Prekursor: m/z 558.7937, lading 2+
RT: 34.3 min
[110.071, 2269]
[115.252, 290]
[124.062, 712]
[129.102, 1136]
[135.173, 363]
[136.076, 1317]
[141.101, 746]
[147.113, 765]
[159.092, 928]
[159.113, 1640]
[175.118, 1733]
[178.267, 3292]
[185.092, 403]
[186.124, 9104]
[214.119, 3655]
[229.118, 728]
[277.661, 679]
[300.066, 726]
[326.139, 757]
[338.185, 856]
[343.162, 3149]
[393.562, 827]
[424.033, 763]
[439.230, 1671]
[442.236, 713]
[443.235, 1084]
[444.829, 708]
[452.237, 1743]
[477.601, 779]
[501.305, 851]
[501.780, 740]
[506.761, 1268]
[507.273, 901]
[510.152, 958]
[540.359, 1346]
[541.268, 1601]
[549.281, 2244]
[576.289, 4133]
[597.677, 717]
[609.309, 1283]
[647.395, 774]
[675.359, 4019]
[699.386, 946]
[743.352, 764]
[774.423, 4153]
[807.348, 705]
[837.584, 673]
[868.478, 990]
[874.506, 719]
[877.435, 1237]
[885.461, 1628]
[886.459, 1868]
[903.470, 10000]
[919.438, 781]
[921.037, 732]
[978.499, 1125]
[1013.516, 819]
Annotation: y1 +R (175.118), y2 +Y (338.185), y3 +T (439.230), y4 +H (576.289), y5 +V (675.359), y6 +V (774.423), y7 +E (903.470), y7++ (452.237), y8++ +V (501.780), b2 +NV (214.119), b3 +E (343.162), b4 +V (442.236), y7-H2O (885.461), y7-H2O++ (443.235), b3-NH3 (326.139), a2 (186.124), int VE (229.118), imm H (110.071), imm Y (136.076)
Proposed peptides: {"NVEVVHTYR": "very strong, 99%"}
Modified residues: none
Theoretical neutral mass: 1115.5724 Da
Precursor error: +0.4 ppm
Intensity explained: 58%
Bonds covered: 8 of 8
Taxon: Homo sapiens

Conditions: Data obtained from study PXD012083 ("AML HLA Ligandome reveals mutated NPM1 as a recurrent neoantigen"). The origin of the sample is Homo sapiens. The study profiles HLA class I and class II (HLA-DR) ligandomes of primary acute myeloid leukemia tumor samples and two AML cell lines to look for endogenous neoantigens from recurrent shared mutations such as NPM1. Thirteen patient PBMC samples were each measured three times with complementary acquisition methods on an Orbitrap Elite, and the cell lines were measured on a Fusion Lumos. Enzyme: none (no digestion step). Fragmentation: HCD.